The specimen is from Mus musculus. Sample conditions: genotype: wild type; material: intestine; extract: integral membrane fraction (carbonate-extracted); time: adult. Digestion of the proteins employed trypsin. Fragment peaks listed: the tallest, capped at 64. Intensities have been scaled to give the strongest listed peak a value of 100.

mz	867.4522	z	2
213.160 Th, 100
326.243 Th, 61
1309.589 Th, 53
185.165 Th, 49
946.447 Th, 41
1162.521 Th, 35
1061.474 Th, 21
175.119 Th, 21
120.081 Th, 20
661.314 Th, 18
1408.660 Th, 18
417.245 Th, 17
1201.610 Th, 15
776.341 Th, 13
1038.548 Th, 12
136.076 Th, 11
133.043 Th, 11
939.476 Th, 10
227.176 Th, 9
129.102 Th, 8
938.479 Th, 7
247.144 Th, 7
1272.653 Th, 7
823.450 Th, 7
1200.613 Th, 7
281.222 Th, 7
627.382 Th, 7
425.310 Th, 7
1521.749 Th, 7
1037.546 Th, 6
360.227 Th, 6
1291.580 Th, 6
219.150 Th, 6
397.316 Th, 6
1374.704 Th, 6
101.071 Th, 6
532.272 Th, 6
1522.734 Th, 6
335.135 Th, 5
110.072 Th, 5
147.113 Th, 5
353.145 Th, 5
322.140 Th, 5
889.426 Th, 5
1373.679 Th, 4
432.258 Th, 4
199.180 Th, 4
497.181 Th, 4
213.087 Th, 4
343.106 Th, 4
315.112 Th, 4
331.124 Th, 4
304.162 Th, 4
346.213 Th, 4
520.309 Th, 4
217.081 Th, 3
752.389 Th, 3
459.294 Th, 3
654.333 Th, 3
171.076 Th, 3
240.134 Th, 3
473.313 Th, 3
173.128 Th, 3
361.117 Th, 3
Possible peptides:
* VLLVFTDGLDEDLER [high]
Modified residues: none
Elemental formula: C77H124N18O27
Mass error: +0.9 ppm
Intensity explained: 72%
Protein match: Collagen alpha-4(VI) chain (Col6a4, A2AX52)
Residues: 1320-1334
Precursor neutral mass: 1732.890 Da
Residues the ladder does not order: V1-L2
Marked peaks:
mz,ion
120.081,imm F
175.119,y1
185.165,a2
199.180,internal LL-CO
213.160,b2
217.081,internal TD
219.150,internal VF-CO
227.176,internal LL
247.144,internal VF
304.162,y2
326.243,b3
360.227,internal LVF
397.316,a4
417.245,y3
425.310,b4
473.313,internal LLVF
532.272,y4
661.314,y5
776.341,y6
889.426,y7
946.447,y8
1061.474,y9
1162.521,y10
1291.580,y11-H2O
1309.589,y11
1408.660,y12
1521.749,y13
Probable second peptide in the scan: EAC[+57.0215]TAYVDFMISVAR (2+, m/z 866.91): b3 361.117, y4 432.258, y7 823.450, y8 938.479, y9 1037.546, y10 1200.613